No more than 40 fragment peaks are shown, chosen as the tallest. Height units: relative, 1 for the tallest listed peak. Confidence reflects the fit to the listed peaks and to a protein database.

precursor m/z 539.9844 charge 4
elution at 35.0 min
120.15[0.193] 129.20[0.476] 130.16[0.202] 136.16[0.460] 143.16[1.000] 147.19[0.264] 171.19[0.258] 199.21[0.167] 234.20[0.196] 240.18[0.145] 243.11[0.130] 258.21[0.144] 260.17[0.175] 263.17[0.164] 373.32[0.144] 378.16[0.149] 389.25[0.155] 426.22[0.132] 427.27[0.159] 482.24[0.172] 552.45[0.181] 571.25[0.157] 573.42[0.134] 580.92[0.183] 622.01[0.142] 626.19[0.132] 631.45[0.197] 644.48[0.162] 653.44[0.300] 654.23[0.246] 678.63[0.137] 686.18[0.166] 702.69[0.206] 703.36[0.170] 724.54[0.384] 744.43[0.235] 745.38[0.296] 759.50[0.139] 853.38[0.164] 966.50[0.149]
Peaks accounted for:
mz,ion
147.19,y1
234.20,y2
571.25,y4
686.18,y5
573.42,y9++
653.44,y10++
702.69,y11++
426.22,b3
129.20,y1-H2O
644.48,y10-H2O++
120.15,immonium F
136.16,immonium Y
Top candidate: YDM[Oxidation]DLVVC[Carbamidomethyl]GHHQDFW[Trp->Kynurenin]SK
Posterior probability: 0.85
Not ruled out: none of these [0.15]
Elemental formula: C94H133N25O30S2
Theoretical neutral mass: 2155.9092 Da
Mass error: -0.3 ppm
Matched intensity: 32%
Cleavages seen: 8 of 16
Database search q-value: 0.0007
From protein: Universal stress protein A (uspA, P0AED2)
Residues: 102-118
Precursor neutral mass: 2155.908 Da

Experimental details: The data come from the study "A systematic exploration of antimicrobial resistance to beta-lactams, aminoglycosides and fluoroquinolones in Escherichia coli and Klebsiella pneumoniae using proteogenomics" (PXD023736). Sample source (organism): Escherichia coli. Clinical Escherichia coli and Klebsiella pneumoniae isolates were profiled by whole genome sequencing, broth microdilution susceptibility testing and shotgun proteomics to see which antimicrobial resistance proteins can be detected by LC-MS/MS and explain resistance to beta-lactams, aminoglycosides and fluoroquinolones. Protein abundances, including porins, were compared between resistant and susceptible isolates. Overnight Mueller-Hinton II broth cultures pelleted; lysis in deoxycholate buffer with heat and sonication, reduction, alkylation, acetone precipitation, trypsin digestion; nano-LC C18 90-min gradient, Orbitrap Fusion Lumos DDA, HCD with ion trap MS/MS. Sample conditions: material: cell pellet; medium: Mueller-Hinton II broth; time: overnight culture. Protein digestion was performed with trypsin. Mass spectrometer: Orbitrap Fusion Lumos. Fragmentation method: HCD. Fragment tolerance: 0.5 m/z.